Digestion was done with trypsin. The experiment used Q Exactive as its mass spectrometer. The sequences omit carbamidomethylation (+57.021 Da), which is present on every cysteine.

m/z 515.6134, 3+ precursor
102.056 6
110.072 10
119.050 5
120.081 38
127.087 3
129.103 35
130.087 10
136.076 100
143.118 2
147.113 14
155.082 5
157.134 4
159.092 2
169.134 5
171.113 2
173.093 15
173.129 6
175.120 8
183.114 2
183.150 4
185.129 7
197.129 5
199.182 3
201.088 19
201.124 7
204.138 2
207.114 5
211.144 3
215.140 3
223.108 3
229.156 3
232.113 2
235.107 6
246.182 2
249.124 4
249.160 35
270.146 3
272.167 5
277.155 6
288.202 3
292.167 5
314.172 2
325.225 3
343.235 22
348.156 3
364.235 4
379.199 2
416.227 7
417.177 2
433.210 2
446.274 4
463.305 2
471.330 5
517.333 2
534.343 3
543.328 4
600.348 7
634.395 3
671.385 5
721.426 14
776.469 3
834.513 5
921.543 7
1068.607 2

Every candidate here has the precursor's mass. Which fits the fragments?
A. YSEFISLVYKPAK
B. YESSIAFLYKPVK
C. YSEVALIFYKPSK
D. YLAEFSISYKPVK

Answer D: YLAEFSISYKPVK. Number of matched b and y ions: 1 for A, 5 for B, 1 for C and 10 for D.

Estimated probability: 99%
Fragment ions:
- immonium E, 102.06
- immonium F, 120.08
- y1-H2O, 129.10
- y1-NH3, 130.09
- immonium Y, 136.08
- y1, 147.11
- int(LA-CO), 157.13
- int(PV-CO), 169.13
- int(AE-CO), 173.09
- int(SI-CO), 173.13
- int(SI-H2O), 183.11
- int(LA), 185.13
- int(PV), 197.13
- int(AE), 201.09
- int(SI), 201.12
- int(FS-CO), 207.11
- y2-NH3, 229.16
- int(FS), 235.11
- y2, 246.18
- a2, 249.16
- b2, 277.16
- int(YK), 292.17
- int(LAE), 314.17
- y3-H2O, 325.23
- y3, 343.24
- int(AEF), 348.16
- int(SYK), 379.20
- y4, 471.33
- y5, 634.40
- y6, 721.43
- y7, 834.51
- y8, 921.54
- y9, 1068.61